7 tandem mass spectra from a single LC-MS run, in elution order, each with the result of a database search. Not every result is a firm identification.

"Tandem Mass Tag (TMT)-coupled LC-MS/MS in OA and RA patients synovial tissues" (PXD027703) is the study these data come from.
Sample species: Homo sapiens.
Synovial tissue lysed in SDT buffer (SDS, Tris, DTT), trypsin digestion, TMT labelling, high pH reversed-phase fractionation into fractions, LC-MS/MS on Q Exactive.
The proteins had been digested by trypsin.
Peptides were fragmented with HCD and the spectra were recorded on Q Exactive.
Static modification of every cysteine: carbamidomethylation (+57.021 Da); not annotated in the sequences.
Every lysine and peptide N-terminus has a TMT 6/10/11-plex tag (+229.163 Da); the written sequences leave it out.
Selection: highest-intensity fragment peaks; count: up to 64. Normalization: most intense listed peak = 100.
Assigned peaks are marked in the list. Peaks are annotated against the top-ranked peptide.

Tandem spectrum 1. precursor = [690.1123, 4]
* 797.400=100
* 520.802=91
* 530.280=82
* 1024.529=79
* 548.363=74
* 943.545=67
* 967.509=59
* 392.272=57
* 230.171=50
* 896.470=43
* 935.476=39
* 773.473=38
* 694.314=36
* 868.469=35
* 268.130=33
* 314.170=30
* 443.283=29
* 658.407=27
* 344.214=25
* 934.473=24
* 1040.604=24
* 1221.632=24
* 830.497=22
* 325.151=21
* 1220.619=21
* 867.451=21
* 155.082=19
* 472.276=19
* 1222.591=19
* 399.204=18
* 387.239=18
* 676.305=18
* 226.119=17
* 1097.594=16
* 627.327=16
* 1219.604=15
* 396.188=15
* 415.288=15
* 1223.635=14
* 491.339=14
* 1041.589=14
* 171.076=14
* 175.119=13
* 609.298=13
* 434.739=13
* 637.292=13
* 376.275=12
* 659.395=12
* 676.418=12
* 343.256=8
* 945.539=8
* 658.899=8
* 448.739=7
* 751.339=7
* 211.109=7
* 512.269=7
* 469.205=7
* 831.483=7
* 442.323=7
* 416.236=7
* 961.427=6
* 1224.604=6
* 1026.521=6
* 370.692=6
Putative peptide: not identified

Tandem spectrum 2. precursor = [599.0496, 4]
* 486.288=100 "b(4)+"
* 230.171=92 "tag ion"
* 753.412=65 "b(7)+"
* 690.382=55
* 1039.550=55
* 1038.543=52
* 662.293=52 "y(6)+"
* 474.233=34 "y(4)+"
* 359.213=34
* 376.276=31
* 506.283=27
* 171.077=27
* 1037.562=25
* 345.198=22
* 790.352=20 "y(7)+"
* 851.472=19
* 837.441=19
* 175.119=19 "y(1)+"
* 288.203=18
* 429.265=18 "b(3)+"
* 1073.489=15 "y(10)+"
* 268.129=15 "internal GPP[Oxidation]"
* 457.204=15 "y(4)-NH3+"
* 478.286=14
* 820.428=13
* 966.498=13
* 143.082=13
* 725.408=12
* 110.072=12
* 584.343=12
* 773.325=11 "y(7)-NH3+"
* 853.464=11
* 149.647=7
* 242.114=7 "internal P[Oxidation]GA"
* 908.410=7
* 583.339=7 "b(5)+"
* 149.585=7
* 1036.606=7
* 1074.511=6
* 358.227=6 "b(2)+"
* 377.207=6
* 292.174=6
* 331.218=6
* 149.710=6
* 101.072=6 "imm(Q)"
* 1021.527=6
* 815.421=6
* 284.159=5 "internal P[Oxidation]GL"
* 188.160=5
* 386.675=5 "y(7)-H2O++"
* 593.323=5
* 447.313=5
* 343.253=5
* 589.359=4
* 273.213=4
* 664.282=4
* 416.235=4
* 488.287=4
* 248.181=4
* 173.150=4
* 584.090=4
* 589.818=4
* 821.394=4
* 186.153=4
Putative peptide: GAAGPP[Oxidation]GPP[Oxidation]GAAGTP[Oxidation]GLQGMP[Oxidation]GER - very low, 35%

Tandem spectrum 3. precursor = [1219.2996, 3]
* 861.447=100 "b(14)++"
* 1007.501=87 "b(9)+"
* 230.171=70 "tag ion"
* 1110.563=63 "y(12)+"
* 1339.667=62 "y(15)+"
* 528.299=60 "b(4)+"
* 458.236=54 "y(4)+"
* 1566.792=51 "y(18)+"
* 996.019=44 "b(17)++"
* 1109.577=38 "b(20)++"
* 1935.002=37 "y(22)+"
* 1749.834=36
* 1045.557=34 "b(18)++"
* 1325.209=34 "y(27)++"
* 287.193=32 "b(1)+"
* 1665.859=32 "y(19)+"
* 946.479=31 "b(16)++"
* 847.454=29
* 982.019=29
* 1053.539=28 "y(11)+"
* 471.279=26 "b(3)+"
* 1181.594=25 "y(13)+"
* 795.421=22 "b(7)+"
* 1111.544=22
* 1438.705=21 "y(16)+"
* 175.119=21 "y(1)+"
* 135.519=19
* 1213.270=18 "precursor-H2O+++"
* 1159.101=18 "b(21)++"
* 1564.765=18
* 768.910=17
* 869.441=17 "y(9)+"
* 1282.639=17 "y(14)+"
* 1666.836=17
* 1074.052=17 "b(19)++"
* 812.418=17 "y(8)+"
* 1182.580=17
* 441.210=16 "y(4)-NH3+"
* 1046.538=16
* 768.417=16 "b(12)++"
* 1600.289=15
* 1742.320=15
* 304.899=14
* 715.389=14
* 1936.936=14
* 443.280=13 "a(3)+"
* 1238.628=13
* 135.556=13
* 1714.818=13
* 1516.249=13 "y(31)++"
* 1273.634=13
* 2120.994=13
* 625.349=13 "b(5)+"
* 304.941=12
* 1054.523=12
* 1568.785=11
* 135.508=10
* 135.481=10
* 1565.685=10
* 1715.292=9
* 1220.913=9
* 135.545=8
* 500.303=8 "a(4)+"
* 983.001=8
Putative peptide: GPSGPP[Oxidation]GPDGNKGEP[Oxidation]GVVGAVGTAGPSGPSGLPGER - moderate, 75%

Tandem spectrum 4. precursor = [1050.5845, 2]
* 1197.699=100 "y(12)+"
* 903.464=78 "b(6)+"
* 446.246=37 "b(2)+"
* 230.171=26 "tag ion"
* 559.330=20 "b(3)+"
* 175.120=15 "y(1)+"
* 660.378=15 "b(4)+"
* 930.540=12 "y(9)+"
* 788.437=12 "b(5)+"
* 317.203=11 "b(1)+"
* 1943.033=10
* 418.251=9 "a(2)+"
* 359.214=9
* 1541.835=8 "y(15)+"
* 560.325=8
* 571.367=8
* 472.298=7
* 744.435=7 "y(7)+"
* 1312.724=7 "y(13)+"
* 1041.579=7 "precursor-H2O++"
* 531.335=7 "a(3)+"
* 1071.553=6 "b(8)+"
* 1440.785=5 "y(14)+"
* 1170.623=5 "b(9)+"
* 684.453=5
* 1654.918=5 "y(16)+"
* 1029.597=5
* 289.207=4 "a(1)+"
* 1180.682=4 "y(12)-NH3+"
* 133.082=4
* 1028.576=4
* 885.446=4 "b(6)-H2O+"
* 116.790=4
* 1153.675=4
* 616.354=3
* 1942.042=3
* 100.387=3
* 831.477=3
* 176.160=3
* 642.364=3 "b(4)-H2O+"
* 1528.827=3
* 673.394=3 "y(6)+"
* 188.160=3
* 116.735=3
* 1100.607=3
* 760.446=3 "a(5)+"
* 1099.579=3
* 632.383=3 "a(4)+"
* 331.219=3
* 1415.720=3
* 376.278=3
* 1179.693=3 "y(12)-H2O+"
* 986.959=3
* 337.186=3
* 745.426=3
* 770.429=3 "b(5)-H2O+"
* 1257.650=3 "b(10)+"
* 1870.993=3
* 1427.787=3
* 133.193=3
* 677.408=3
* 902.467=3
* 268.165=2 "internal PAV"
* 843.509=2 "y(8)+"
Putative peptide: SELTQDPAVSVALGQTVR - very high, 99%
Modifications: only the fixed ones; Precursor error: +5.7 ppm; Share of listed intensity explained: 77%; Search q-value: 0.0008; Organism: Homo sapiens

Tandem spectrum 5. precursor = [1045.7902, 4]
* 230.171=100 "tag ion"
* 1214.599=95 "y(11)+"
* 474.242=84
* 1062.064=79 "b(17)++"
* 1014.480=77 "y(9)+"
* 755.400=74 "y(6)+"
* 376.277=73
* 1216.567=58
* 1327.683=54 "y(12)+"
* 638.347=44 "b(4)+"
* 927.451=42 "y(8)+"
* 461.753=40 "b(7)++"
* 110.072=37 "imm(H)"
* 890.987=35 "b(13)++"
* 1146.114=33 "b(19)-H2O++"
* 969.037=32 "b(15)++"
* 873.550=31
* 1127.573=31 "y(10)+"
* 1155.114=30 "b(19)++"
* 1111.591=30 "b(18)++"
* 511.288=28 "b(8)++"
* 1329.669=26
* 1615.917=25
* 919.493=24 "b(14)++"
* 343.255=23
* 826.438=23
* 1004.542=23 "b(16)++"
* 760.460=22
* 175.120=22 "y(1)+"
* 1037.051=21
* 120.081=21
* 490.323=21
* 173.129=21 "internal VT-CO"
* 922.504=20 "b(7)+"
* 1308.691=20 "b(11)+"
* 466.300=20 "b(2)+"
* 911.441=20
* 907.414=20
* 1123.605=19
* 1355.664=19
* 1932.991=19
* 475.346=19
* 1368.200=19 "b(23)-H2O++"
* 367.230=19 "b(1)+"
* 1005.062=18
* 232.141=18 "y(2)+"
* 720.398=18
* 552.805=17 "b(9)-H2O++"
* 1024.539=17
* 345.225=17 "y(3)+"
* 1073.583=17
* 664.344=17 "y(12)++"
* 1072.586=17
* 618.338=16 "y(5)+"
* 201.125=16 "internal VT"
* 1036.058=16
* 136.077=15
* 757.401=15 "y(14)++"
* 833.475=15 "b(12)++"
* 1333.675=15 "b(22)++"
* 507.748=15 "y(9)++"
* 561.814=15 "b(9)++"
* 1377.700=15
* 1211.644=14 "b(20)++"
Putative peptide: HVGDLGNVTADKDGVADVSIEDSVISLSGDHCIIGR via the M+1 peak - very high, 99%
Modifications: only the fixed ones; Share of listed intensity explained: 65%; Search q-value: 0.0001; Organism: Homo sapiens

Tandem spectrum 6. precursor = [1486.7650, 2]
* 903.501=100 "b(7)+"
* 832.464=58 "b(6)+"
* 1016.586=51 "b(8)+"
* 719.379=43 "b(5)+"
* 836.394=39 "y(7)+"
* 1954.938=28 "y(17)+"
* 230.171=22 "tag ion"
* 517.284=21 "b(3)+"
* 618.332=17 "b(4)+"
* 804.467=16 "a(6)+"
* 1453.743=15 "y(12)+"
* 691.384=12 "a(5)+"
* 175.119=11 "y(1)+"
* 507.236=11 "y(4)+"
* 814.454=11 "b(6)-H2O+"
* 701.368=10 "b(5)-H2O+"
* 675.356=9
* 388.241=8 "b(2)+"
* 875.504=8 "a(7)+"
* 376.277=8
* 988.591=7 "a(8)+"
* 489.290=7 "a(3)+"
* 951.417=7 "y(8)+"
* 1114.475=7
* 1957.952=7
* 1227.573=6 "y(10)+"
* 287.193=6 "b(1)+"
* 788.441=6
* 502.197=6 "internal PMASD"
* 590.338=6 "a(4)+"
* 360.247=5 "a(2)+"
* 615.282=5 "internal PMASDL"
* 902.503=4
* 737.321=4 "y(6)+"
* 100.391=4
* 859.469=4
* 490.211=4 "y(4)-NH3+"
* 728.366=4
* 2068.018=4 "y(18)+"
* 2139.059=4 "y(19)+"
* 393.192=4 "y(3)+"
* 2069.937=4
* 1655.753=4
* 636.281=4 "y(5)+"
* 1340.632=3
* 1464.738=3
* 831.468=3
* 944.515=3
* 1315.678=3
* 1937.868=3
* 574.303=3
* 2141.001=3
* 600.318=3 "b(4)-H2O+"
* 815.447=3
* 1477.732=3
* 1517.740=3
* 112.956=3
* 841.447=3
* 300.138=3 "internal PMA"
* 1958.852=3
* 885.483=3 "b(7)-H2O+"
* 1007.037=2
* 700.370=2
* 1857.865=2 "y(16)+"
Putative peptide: GTETTLALPMASDLLLYDVTENSMR via the M+2 peak - very high, 99%
Modifications: only the fixed ones; Share of listed intensity explained: 84%; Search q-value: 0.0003; Organism: Homo sapiens

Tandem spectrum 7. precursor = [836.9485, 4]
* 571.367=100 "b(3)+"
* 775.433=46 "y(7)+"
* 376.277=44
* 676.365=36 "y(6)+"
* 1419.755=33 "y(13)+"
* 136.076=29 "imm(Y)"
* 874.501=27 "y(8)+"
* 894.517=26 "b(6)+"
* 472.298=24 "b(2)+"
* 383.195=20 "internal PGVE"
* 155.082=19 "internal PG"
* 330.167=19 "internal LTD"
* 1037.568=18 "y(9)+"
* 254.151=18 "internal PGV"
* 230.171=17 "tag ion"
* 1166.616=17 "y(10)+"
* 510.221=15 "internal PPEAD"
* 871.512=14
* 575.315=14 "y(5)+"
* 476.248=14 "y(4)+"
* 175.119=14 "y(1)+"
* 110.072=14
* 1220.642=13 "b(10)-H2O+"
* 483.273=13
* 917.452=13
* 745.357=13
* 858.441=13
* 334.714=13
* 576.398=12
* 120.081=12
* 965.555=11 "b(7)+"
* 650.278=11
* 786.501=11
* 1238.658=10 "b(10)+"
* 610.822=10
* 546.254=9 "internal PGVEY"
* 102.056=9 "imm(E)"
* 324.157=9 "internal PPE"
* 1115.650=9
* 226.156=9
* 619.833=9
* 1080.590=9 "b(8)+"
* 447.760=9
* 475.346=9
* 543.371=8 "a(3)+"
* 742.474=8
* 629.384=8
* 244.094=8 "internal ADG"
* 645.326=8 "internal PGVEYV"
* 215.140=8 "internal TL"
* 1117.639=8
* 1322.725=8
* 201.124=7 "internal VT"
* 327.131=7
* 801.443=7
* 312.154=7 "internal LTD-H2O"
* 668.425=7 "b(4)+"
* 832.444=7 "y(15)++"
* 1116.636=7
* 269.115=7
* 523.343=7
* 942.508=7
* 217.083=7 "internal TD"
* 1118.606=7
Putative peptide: LEVPPEADGTLLTDLMPGVEYVVTVTAER via the M+1 peak - very high, 99%
Modifications: only the fixed ones; Share of listed intensity explained: 67%; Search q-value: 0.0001; Organism: Homo sapiens